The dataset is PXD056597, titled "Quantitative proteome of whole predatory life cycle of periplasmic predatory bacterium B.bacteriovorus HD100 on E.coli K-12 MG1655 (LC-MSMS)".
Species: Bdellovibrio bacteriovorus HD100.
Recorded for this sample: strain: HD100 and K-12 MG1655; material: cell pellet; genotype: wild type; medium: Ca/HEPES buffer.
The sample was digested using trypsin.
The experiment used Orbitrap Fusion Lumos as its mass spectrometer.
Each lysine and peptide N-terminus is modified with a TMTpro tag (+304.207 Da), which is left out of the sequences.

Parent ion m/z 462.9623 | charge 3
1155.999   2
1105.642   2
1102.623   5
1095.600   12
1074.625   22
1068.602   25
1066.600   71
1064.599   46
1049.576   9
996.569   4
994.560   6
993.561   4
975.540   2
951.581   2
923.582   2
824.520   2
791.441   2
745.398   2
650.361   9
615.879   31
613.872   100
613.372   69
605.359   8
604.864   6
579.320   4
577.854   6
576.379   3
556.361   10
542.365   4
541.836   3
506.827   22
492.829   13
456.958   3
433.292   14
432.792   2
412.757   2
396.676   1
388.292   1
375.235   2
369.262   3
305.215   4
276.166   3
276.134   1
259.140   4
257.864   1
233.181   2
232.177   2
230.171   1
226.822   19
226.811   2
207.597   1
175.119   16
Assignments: 175.119 y1, 276.166 y2, 375.235 y3, 579.320 y5, 650.361 y6, 369.262 b1(2+), 433.292 b3(2+), 506.827 b4(2+), 556.361 b5(2+), 259.140 y2-NH3, 456.958 precursor-H2O(3+), 305.215 tag ion
Match: KAGFVTR (0.90)
Modifications: only the fixed ones
Share of listed intensity explained: 16%
Backbone bonds with an ion: 6 of 6
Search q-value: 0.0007
Measured neutral mass: 1385.865 Da